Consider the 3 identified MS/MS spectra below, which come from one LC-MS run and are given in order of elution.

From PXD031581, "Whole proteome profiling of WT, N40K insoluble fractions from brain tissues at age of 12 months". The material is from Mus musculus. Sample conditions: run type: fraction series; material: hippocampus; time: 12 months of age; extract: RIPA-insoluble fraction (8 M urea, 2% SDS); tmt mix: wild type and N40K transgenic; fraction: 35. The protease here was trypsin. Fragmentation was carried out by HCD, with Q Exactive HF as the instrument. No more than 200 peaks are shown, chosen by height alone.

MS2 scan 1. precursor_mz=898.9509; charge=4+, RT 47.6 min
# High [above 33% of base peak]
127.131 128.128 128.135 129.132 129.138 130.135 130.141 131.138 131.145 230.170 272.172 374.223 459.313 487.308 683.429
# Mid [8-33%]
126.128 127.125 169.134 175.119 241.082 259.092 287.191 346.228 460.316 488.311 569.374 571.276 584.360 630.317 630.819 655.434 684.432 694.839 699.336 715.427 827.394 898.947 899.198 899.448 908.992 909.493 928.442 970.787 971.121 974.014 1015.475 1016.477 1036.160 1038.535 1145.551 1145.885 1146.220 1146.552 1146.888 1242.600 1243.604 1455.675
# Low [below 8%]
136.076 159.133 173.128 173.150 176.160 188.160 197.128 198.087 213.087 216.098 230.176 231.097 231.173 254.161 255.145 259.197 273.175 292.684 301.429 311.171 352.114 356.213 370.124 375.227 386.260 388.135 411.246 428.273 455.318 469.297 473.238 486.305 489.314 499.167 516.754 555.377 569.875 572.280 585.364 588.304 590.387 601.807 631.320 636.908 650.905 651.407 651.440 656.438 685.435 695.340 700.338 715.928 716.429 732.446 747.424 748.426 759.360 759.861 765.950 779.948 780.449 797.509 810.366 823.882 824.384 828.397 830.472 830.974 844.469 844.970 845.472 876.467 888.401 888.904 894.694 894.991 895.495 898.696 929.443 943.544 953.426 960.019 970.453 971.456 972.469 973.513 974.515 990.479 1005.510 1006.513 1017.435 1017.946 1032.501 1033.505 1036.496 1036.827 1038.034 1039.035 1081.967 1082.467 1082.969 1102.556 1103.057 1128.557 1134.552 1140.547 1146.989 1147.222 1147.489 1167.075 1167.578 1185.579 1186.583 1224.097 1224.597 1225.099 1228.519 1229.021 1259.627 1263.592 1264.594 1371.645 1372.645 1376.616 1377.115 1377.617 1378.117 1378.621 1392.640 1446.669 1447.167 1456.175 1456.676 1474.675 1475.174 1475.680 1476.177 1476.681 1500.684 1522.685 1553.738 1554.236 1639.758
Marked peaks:
reporter ion: 126.128
reporter ion: 127.125
reporter ion: 127.131
reporter ion: 128.128
reporter ion: 128.135
reporter ion: 129.132
reporter ion: 129.138
reporter ion: 130.135
reporter ion: 130.141
reporter ion: 131.138
reporter ion: 131.145
imm Y: 136.076
PV-28 internal: 169.134
y(1): 175.119
PV internal: 197.128
intact tag: 230.170
EE-28 internal: 231.097
intact tag 13C: 231.173
EE-18 internal: 241.082
y(2)-18: 254.161
y(2)-17: 255.145
EE internal: 259.092
a(1): 259.197
y(2): 272.172
y(2) 13C: 273.175
b(1): 287.191
a(2): 346.228
b(2)-18: 356.213
EEE-18 internal: 370.124
b(2): 374.223
b(2) 13C: 375.227
EEE internal: 388.135
y(3)-17: 411.246
y(3): 428.273
PK[+229.1629] internal: 455.318
a(3): 459.313
a(3) 13C: 460.316
b(3)-18: 469.297
y(7)^2+: 473.238
b(3): 487.308
b(3) 13C: 488.311
b(3) 13C2: 489.314
y(8)^2+: 516.754
b(7)^2+: 569.374
b(7)^2+ 13C: 569.875
y(4)-17: 571.276
y(4)-17 13C: 572.280
b(4): 584.360
b(4) 13C: 585.364
y(4): 588.304
y(10)^2+: 601.807
y(11)^2+: 630.317
y(11)^2+ 13C: 630.819
y(11)^2+ 13C2: 631.320
b(8)^2+: 650.905
b(8)^2+ 13C: 651.407
PVPK[+229.1629] internal: 651.440
a(5): 655.434
a(5) 13C: 656.438
b(5): 683.429
b(5) 13C: 684.432
b(5) 13C2: 685.435
y(12)^2+: 694.839
y(12)^2+ 13C: 695.340
y(5)-17: 699.336
y(5)-17 13C: 700.338
b(9)^2+: 715.427
b(9)^2+ 13C: 715.928
b(9)^2+ 13C2: 716.429
PK[+229.1629]YE internal: 747.424
PK[+229.1629]YE internal 13C: 748.426
y(13)^2+: 759.360
y(13)^2+ 13C: 759.861
b(10)^2+: 779.948
b(10)^2+ 13C: 780.449
y(14)^2+: 823.882
y(14)^2+ 13C: 824.384
y(6)-17: 827.394
y(6)-17 13C: 828.397
b(11)^2+: 844.469
b(11)^2+ 13C: 844.970
b(11)^2+ 13C2: 845.472
PK[+229.1629]YEE internal: 876.467
y(15)^2+: 888.401
y(15)^2+ 13C: 888.904
prec^4+: 898.696
prec^4+ 13C: 898.947
prec^4+ 13C2: 899.198
prec^4+ 13C3: 899.448
b(12)^2+: 908.992
b(12)^2+ 13C: 909.493
y(7)-17: 928.442
y(7)-17 13C: 929.443
PVPK[+229.1629]YE internal: 943.544
y(22)^3+: 970.453
y(22)^3+ 13C: 970.787
y(22)^3+ 13C2: 971.121
y(22)^3+ 13C3: 971.456
b(13)^2+: 973.513
b(13)^2+ 13C: 974.014
b(13)^2+ 13C2: 974.515
PK[+229.1629]YEEE internal: 1005.510
PK[+229.1629]YEEE internal 13C: 1006.513
y(8)-17: 1015.475
y(8)-17 13C: 1016.477
y(8): 1032.501
y(8) 13C: 1033.505
b(14)^2+: 1038.034
b(14)^2+ 13C: 1038.535
b(14)^2+ 13C2: 1039.035
y(18)^2+: 1081.967
y(18)^2+ 13C: 1082.467
y(18)^2+ 13C2: 1082.969
b(15)^2+: 1102.556
b(15)^2+ 13C: 1103.057
y(9)-17: 1128.557
b(16)^2+: 1167.075
b(16)^2+ 13C: 1167.578
y(10)-17: 1185.579
y(10)-17 13C: 1186.583
b(18)^2+: 1224.097
b(18)^2+ 13C: 1224.597
b(18)^2+ 13C2: 1225.099
y(11)-17: 1242.600
y(11)-17 13C: 1243.604
y(11): 1259.627
y(12)-17: 1371.645
y(12)-17 13C: 1372.645
y(22)-17^2+: 1446.669
y(22)-17^2+ 13C: 1447.167
y(13)-17: 1500.684
Matches: {"[+229.1629]-GSIPVPK[+229.1629]YEEEEEEEEGGISTQQC[+57.0215]RPR selected as M+1": "99%"}
Modifications: a TMT 6/10/11-plex tag on the N-terminus, a TMT 6/10/11-plex tag on K7 and carbamidomethylation on C24; Matched intensity: 84%; Bond coverage: 23 of 26; Species: Mus musculus; Neutral mass: 3591.774 Da (M+1 peak)

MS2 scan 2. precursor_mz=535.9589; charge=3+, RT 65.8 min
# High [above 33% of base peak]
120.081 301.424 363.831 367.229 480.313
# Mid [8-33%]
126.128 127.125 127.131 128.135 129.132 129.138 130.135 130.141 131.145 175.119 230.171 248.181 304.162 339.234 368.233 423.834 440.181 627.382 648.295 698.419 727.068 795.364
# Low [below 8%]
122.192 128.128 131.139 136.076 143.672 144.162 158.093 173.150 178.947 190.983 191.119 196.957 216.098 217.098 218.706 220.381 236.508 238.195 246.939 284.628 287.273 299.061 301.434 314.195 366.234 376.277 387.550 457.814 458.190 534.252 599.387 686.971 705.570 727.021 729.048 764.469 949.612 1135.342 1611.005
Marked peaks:
imm F: 120.081
reporter ion: 126.128
reporter ion: 127.125
reporter ion: 127.131
reporter ion: 128.128
reporter ion: 128.135
reporter ion: 129.132
reporter ion: 129.138
reporter ion: 130.135
reporter ion: 130.141
reporter ion: 131.139
reporter ion: 131.145
y(1)-17: 158.093
y(1): 175.119
NT internal: 216.098
intact tag: 230.171
y(2): 304.162
b(3)^2+: 314.195
a(1): 339.234
b(1): 367.229
b(1) 13C: 368.233
b(2): 480.313
y(4): 534.252
a(3): 599.387
b(3): 627.382
y(5): 648.295
b(4): 698.419
y(6): 795.364
Matches: {"[+229.1629]-HIFALFNTEQ[+0.9840]R": "99%"}
Modifications: a TMT 6/10/11-plex tag on the N-terminus and deamidation on Q10; Matched intensity: 67%; Bond coverage: 9 of 10; Species: Mus musculus; Neutral mass: 1604.855 Da

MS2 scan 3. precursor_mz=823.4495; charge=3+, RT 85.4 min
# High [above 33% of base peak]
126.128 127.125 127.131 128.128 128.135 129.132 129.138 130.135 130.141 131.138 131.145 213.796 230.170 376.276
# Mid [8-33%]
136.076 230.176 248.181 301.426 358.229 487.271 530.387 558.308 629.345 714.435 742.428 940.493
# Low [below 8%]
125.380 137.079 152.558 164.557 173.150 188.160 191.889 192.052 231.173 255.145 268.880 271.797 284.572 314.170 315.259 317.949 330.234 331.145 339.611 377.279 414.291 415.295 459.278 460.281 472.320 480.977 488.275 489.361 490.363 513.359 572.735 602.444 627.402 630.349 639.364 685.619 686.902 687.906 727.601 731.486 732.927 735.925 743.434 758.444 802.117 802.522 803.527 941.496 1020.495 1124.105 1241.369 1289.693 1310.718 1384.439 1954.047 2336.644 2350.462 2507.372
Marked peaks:
reporter ion: 126.128
reporter ion: 127.125
reporter ion: 127.131
reporter ion: 128.128
reporter ion: 128.135
reporter ion: 129.132
reporter ion: 129.138
reporter ion: 130.135
reporter ion: 130.141
reporter ion: 131.138
reporter ion: 131.145
imm Y: 136.076
imm Y 13C: 137.079
intact tag: 230.170
intact tag 13C: 231.173
IAE internal: 314.170
a(1): 330.234
b(1): 358.229
y(1): 376.276
y(1) 13C: 377.279
a(2): 459.278
b(2): 487.271
b(2) 13C: 488.275
y(2): 489.361
y(2) 13C: 490.363
b(3): 558.308
y(3): 602.444
b(4): 629.345
b(4) 13C: 630.349
a(5): 714.435
y(4): 731.486
b(5): 742.428
b(5) 13C: 743.434
y(5): 802.522
y(5) 13C: 803.527
b(7)-64: 940.493
b(7)-64 13C: 941.496
Matches: {"[+229.1629]-QEAAIM[+15.9949]DYNRDIAEIIK[+229.1629] selected as M+1": "95%", "[+229.1629]-QEAAIM[+15.9949]DYN[+0.9840]RDIAEIIK[+229.1629]": "5%"}
Deamidation and a 13C precursor both add about 1 Da.
Modifications: a TMT 6/10/11-plex tag on the N-terminus, oxidation on M6 and a TMT 6/10/11-plex tag on K17; Matched intensity: 77%; Bond coverage: 10 of 16; Species: Mus musculus; Neutral mass: 2467.327 Da (M+1 peak)